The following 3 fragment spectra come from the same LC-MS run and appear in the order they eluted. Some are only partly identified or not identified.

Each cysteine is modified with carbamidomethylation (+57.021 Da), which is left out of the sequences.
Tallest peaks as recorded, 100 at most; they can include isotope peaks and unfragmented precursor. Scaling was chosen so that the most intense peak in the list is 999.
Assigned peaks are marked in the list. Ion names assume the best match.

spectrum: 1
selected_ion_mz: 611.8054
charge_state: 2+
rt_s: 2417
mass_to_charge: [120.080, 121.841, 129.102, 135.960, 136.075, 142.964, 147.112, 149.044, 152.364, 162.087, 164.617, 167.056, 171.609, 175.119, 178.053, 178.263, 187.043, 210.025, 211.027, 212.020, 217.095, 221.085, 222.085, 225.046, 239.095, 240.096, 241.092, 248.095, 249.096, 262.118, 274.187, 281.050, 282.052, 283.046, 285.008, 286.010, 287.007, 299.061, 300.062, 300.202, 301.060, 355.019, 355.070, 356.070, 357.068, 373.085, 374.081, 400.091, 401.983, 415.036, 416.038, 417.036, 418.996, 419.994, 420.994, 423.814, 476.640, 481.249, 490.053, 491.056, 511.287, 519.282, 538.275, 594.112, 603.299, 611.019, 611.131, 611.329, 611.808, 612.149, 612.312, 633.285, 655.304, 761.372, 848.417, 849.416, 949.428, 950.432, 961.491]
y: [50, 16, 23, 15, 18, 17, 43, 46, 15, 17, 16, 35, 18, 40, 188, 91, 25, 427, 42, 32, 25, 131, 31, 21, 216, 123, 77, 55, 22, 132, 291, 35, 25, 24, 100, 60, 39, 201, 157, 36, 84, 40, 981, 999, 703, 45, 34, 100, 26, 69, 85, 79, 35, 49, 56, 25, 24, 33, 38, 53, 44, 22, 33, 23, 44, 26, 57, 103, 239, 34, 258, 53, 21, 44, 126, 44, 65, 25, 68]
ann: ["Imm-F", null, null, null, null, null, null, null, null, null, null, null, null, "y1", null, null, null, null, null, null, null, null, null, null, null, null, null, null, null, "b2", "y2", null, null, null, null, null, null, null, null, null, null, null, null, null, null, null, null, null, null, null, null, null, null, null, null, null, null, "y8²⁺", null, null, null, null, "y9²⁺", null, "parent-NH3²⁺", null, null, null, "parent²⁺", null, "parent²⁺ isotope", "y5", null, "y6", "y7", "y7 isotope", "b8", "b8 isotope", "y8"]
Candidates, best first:
- FNLSKEDDVR (90%)
Modified residues: none
Cleavages seen: 7 of 9

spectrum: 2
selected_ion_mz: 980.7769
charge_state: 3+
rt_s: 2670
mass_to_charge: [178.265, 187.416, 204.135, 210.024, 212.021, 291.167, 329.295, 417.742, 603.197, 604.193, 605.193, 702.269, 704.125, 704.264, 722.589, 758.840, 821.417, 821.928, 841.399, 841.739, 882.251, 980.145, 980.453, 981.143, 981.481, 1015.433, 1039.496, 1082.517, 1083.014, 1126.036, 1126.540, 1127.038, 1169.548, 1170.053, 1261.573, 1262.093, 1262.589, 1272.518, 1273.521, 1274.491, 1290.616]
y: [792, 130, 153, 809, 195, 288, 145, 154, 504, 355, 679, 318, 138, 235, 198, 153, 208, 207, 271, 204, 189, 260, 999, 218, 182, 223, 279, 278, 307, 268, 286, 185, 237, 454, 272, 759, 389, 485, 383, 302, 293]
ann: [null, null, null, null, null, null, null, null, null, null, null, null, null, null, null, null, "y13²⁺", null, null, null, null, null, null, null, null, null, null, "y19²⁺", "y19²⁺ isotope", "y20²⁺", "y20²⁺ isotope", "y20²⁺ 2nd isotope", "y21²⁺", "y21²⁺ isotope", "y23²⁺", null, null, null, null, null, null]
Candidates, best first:
- ASDSGPSSSSSSSSSPPRTPFPYITCHR at M+1 (60%)

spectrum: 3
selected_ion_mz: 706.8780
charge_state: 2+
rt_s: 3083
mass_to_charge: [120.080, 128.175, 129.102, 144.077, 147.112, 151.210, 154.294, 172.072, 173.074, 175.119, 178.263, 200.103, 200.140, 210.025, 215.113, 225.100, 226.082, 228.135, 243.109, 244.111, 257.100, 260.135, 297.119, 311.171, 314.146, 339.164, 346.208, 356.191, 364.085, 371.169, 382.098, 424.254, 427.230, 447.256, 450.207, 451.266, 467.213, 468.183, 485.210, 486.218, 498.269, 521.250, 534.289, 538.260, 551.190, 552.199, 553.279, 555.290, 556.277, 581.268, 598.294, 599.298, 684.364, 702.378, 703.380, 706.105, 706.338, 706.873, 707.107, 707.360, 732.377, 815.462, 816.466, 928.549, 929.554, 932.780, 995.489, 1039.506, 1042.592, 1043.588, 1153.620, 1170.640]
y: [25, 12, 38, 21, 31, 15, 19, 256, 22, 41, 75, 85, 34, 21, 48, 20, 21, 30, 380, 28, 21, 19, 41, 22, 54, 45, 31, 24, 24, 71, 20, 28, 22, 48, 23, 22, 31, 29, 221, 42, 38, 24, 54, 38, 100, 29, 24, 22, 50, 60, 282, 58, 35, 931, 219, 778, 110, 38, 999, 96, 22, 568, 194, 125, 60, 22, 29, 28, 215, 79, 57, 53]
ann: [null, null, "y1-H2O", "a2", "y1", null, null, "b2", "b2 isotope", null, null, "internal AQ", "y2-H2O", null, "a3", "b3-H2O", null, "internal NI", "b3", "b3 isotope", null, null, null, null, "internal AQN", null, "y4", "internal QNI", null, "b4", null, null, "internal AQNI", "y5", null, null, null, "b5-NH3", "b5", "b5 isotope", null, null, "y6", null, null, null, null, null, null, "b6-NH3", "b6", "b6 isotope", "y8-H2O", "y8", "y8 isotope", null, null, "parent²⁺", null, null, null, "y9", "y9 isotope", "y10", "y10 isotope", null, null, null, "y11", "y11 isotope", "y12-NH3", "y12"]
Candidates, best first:
- [Carbamyl]-GAAQNIIPASTGAAK (85%)
Modified residues: carbamylation on the N-terminus
Cleavages seen: 10 of 14

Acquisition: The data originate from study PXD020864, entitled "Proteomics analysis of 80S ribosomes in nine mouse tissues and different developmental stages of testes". Taxon: Mus musculus. Experimental condition: material: brain; time: adult; extract: 80S ribosome (monosome) proteins. Enzyme: trypsin. Recorded with HCD fragmentation (instrument: Orbitrap Fusion Lumos).